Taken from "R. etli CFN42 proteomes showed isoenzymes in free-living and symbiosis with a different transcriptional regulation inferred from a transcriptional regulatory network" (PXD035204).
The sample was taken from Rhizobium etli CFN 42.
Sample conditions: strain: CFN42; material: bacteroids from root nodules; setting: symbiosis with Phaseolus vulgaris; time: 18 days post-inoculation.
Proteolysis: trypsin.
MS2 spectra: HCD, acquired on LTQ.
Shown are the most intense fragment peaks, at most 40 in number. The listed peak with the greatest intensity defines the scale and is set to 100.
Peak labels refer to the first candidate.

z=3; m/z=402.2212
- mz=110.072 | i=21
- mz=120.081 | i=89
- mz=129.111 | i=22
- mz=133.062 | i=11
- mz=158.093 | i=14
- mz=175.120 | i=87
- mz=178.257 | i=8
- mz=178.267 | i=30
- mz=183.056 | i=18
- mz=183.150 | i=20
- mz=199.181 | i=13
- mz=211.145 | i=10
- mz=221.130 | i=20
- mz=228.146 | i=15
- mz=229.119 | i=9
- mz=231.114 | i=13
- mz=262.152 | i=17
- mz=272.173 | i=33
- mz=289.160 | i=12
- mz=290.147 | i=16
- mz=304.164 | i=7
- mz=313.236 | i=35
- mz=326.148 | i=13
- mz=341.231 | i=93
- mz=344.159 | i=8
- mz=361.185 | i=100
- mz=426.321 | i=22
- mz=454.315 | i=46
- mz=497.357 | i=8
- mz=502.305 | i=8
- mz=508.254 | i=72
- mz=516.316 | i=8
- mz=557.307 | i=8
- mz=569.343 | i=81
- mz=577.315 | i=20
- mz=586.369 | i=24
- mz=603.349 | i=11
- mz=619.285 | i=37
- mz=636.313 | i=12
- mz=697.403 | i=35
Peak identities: 175.12 y1 | 304.16 y2 | 361.19 y3 | 508.25 y4 | 636.31 y5 | 228.15 b2 | 341.23 b3 | 454.32 b4 | 569.34 b5 | 697.40 b6 | 158.09 y1-NH3 | 344.16 y3-NH3 | 619.29 y5-NH3 | 313.24 a3 | 426.32 a4 | 229.12 int LD | 120.08 Imm-F
Interpretation: RAILDQFGER
How sure: secure
Mods: none
Precursor mass error: +4.8 ppm
Share of listed intensity explained: 68%
Bond coverage: 8 of 9
Protein match: DNA topoisomerase 1 (topA, Q2K9P9)
Protein's organism: Rhizobium etli